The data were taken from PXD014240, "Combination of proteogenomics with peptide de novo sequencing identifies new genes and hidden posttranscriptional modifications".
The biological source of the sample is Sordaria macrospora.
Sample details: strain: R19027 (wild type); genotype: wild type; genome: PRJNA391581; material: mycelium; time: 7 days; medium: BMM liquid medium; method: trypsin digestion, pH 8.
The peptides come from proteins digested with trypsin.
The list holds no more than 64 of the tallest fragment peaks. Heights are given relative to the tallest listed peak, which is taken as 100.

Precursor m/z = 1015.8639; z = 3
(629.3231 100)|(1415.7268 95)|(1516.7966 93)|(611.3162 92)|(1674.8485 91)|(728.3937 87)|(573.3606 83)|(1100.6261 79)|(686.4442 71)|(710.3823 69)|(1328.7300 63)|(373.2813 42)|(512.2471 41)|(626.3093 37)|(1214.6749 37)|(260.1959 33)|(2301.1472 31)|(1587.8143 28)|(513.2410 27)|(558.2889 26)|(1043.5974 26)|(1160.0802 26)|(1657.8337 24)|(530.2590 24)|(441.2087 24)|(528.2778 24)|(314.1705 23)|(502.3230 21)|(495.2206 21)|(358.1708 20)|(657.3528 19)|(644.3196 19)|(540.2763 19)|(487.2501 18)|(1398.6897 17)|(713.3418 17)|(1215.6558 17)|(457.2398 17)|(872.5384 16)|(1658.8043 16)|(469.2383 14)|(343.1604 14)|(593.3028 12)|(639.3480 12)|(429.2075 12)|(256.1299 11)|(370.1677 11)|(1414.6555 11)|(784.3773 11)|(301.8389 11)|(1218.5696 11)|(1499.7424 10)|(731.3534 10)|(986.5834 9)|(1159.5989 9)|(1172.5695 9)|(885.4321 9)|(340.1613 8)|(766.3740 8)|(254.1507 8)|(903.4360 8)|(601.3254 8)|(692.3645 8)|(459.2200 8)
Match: VTASGAAAVPASSSTISATSNNGGNSVIAELIK
Est. probability: 99%
Elemental formula: C127H217N37O49; Precursor mass error: +2.4 ppm; Share of listed intensity explained: 73%; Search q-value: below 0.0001; Source protein: Large ribosomal subunit protein bL27m (SMACR_07950, A0A8S8ZRC1); Protein's organism: Sordaria macrospora
Peaks accounted for:
629.3231: b8
1415.7268: y14
1516.7966: y15
611.3162: b8-H2O
1674.8485: y17
728.3937: b9
573.3606: y5
1100.6261: y11
686.4442: y6
710.3823: b9-H2O
1328.7300: y13
373.2813: y3
1214.6749: y12
260.1959: y2
2301.1472: y24-NH3
1587.8143: y16
558.2889: b7
1043.5974: y10
1657.8337: y17-NH3
314.1705: int. IAE
502.3230: y4
358.1708: int. GNSV
540.2763: b7-H2O
487.2501: b6
872.5384: y8
469.2383: b6-H2O
343.1604: int. PASS
256.1299: int. PAS
1499.7424: y15-NH3
986.5834: y9
1159.5989: y24^2
254.1507: b3-H2O
601.3254: a8